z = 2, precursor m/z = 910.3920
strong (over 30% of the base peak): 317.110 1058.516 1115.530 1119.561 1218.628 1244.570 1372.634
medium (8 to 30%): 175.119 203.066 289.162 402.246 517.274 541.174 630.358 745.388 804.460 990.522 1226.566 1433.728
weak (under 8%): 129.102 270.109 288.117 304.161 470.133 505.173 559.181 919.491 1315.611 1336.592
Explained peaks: 175.12 y1+, 289.16 y2+, 402.25 y3+, 517.27 y4+, 630.36 y5+, 745.39 y6+, 1058.52 y9+, 1115.53 y10+, 1244.57 y11+, 1315.61 y12+, 1372.63 y13+, 203.07 b2+, 317.11 b3+, 505.17 b5+, 1226.57 y11-H2O+, 559.18 b6-NH3+
ID: SDNMGAEGPTDDIDINR
Confidence: 99%
PTMs: none
Precursor error: +0.2 ppm
Explained intensity: 73%
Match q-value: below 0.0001
Precursor neutral mass: 1818.769 Da
Residues the ladder does not order: S1-D2, P9-D11
Likely co-fragmented peptide: ASEVGSAVEADGTTASIVR, charge 2, m/z 910.46; its peaks: 288.12 b3+, 804.46 y8+, 990.52 y10+, 1119.56 y11+, 1218.63 y12+, 1433.73 y15+

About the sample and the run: The analysed material came from Microbacterium sp. Sample details: strain: HG3. Peptides were generated by digestion with trypsin. The mass spectrometer was Q Exactive HF.